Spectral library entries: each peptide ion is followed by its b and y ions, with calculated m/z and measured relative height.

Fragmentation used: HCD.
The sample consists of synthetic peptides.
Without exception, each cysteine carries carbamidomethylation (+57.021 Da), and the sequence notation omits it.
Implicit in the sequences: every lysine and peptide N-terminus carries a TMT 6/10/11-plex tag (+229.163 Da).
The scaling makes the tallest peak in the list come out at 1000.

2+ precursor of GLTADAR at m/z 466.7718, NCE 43
[
175.119|400 (y1)
246.156|1000 (y2)
287.192|100 (b1)
361.183|20 (y3)
400.276|100 (b2)
501.323|120 (b3)
533.268|40 (y5)
572.361|90 (b4)
687.387|260 (b5)
]

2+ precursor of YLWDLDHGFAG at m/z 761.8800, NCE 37
[
147.076|30 (y2)
393.234|190 (b1)
488.225|70 (y5)
506.318|250 (b2)
586.801|260 (b7^2)
603.252|20 (y6)
615.311|380 (b8^2)
688.845|50 (b9^2)
692.397|110 (b3)
807.424|670 (b4)
920.508|130 (b5)
1035.535|1000 (b6)
1172.594|10 (b7)
]

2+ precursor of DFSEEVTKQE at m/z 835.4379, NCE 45
[
148.060|10 (y1)
276.119|20 (y2)
345.197|1000 (b1)
492.266|240 (b2)
579.298|240 (b3)
633.377|90 (y3)
697.882|10 (b8^2)
708.340|350 (b4)
734.425|70 (y4)
833.493|30 (y5)
837.383|430 (b5)
936.451|80 (b6)
962.536|20 (y6)
1037.499|20 (b7)
1178.610|10 (y8)
]